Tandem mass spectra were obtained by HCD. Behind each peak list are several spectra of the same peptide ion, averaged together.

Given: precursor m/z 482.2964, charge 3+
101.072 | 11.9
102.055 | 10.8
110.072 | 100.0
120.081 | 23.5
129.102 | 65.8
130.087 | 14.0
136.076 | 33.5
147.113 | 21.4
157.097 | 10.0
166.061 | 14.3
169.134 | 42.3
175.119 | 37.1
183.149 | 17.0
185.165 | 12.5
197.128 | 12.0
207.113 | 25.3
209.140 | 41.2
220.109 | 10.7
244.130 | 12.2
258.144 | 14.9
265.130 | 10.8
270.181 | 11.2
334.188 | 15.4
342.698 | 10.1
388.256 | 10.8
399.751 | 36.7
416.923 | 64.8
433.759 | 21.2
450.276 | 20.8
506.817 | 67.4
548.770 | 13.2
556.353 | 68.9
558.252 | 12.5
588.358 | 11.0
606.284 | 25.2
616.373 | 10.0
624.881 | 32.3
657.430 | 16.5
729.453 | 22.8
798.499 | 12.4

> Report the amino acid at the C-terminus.
Arginine (R).

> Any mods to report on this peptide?
No, none.

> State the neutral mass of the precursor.
1443.867 Da; that is (m/z − 1.00728) times 3.

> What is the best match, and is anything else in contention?
PVHVLTPIASVRR (0.99)

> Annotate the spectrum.
| m/z | ion |
|---|---|
| 175.119 | y(1) |
| 588.358 | y(5) |
| 798.499 | y(7) |
| 399.751 | y(7)²⁺ |
| 450.276 | y(8)²⁺ |
| 506.817 | y(9)²⁺ |
| 556.353 | y(10)²⁺ |
| 624.881 | y(11)²⁺ |
| 416.923 | y(11)³⁺ |
| 197.128 | b(2) |
| 334.188 | b(3) |
| 616.373 | y(11)-NH3²⁺ |
| 169.134 | a(2) |
| 258.144 | internal ASV |
| 110.072 | immonium H |